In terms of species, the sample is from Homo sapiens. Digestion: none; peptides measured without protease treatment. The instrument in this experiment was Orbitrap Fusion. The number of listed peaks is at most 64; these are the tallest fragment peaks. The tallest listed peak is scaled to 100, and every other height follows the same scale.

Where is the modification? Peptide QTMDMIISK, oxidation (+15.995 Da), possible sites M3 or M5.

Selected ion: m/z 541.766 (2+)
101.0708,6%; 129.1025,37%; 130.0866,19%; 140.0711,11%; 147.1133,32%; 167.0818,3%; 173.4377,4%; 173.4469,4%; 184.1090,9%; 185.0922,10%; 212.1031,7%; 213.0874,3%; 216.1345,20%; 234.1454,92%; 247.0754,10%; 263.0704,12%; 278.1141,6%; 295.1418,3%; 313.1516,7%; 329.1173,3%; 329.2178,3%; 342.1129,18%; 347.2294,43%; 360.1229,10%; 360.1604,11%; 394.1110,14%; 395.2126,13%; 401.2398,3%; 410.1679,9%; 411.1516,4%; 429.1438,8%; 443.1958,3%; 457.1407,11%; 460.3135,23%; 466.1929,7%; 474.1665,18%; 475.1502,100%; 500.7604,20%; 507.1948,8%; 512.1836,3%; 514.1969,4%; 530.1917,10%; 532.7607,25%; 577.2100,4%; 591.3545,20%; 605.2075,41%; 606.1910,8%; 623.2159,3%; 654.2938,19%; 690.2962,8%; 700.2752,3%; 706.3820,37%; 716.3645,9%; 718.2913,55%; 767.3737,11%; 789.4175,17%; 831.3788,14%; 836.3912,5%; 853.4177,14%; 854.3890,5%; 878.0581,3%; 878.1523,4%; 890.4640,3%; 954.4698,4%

The signal assigned to y5+ at 591.3545 and y6+ at 706.3820 is compatible with M3 and not with M5. With the modification at M3, the peptide reads QTM[Oxidation]DMIISK.

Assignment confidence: 99%
Peak labels:
| m/z | ion |
|---|---|
| 101.0708 | a1+ |
| 129.1025 | y1-H2O+ |
| 130.0866 | y1-NH3+ |
| 147.1133 | y1+ |
| 212.1031 | b2-H2O+ |
| 213.0874 | b2-NH3+ |
| 216.1345 | y2-H2O+ |
| 234.1454 | y2+ |
| 247.0754 | internal DM |
| 263.0704 | internal M[Oxidation]D |
| 313.1516 | b3-CH4SO+ |
| 329.2178 | y3-H2O+ |
| 347.2294 | y3+ |
| 360.1229 | b3-NH3+ |
| 360.1604 | internal DMI |
| 394.1110 | internal M[Oxidation]DM |
| 460.3135 | y4+ |
| 474.1665 | b4-H2O+ |
| 475.1502 | b4-NH3+ |
| 507.1948 | internal M[Oxidation]DMI |
| 532.7607 | parent-H2O++ |
| 591.3545 | y5+ |
| 605.2075 | b5-H2O+ |
| 606.1910 | b5-NH3+ |
| 623.2159 | b5+ |
| 706.3820 | y6+ |
| 718.2913 | b6-H2O+ |
| 789.4175 | y7-CH4SO+ |
| 831.3788 | b7-H2O+ |
| 836.3912 | y7-NH3+ |
| 853.4177 | y7+ |
| 890.4640 | y8-CH4SO+ |
| 954.4698 | y8+ |